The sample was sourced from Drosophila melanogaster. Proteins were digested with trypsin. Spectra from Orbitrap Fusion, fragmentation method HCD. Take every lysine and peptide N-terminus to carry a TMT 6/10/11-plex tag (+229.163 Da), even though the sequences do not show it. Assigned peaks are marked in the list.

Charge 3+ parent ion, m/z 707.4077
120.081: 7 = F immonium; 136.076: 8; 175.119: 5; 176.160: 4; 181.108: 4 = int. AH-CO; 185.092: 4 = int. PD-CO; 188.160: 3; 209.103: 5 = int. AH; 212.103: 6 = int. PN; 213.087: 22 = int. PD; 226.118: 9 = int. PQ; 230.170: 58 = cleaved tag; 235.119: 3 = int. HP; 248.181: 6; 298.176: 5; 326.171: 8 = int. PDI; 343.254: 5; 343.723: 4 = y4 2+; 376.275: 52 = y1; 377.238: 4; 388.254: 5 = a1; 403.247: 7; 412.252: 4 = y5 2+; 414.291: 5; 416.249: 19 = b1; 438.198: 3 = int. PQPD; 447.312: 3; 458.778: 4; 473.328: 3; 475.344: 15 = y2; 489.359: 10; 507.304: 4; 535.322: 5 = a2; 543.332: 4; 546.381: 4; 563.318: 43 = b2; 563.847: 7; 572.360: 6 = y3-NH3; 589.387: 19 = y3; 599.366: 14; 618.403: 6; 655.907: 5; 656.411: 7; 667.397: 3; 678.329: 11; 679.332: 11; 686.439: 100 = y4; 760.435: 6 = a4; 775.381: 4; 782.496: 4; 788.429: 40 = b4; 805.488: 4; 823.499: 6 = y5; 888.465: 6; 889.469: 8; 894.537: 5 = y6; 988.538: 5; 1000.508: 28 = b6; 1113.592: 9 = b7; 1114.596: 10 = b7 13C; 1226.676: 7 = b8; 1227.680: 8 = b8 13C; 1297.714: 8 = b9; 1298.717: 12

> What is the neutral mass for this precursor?
Using (m/z − 1.00728) × 3, the mass is 2119.201 Da.

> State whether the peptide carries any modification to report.
Nope.

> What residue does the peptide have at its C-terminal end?
Lysine, K.

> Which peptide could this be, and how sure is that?
* WFPQPDILAHPNVK: confident, 99%

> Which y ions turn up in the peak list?
y1, y2, y3, y4, y5 and y6.

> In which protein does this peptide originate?
UDP-glycosyltransferase (Ugt35A1, Q9XYN4), residues 354 to 367.

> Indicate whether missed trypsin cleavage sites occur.
It has none.